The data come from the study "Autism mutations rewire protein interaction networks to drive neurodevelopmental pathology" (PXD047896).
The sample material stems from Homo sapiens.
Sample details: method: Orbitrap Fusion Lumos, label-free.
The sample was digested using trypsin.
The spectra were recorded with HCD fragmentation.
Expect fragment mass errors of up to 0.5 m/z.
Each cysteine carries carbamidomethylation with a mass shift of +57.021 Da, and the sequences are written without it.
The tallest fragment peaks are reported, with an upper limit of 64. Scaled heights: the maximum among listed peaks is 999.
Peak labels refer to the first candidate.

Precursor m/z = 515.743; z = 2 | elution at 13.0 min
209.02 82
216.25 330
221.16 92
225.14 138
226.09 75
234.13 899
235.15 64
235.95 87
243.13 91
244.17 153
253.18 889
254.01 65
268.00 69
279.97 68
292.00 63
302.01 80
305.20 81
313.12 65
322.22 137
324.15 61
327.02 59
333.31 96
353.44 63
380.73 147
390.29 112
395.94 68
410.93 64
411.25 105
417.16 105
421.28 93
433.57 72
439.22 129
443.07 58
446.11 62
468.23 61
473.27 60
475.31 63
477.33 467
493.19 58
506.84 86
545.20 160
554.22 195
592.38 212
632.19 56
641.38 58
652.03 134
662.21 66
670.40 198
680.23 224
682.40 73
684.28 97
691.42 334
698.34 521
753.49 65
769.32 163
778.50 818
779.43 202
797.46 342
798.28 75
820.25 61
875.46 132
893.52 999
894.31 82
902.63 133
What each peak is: y2 +SK 234.13 | y3 +V 333.31 | y4 +G 390.29 | y5 +S 477.33 | y6 +D 592.38 | y7 +V 691.42 | y8 +S 778.50 | y9 +D 893.52 | b2 +HD 253.18 | b4 +SV 439.22 | b5 +D 554.22 | b6 +S 641.38 | b7 +G 698.34 | b8 +V 797.46 | y9-H2O 875.46 | b3-H2O 322.22 | b4-H2O 421.28 | b7-H2O 680.23 | a2 225.14 | a4 411.25 | precursor-H2O²⁺ 506.84 | b8 13C 798.28
Proposed peptides: {"HDSVDSGVSK": 0.99}
Modifications: none; Molecular formula: C41H67N13O18; Share of listed intensity explained: 64%; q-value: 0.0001; Source protein: Vasculin-like protein 1 (GPBP1L1, Q9HC44); Taxon: Homo sapiens; Observed mass: 1029.471 Da; Order taken from the database: S9-K10